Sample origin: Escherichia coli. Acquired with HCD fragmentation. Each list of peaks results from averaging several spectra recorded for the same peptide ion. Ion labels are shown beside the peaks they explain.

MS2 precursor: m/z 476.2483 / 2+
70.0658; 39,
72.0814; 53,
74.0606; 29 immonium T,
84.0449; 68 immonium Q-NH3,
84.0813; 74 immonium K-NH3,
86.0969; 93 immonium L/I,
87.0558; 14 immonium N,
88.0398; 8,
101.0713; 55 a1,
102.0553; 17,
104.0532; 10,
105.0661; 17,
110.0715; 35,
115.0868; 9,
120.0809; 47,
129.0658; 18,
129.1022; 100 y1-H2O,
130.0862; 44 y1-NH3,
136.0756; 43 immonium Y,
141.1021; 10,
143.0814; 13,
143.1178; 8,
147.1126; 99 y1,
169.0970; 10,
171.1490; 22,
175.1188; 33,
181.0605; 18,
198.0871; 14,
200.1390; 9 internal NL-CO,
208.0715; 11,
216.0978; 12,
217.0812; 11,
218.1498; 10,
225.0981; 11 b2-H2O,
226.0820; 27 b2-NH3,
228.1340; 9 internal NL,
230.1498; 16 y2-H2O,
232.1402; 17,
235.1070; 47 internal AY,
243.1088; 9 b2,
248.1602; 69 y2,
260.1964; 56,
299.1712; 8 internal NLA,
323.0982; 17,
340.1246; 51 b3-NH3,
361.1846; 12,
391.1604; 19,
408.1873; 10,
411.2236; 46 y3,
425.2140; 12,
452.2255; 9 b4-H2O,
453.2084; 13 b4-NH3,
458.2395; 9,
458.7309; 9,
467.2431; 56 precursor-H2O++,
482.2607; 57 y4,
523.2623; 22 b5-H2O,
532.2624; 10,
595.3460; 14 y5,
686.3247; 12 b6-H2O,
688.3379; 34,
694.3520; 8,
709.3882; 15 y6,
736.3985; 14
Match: QNNLAYTK (prob. 99%)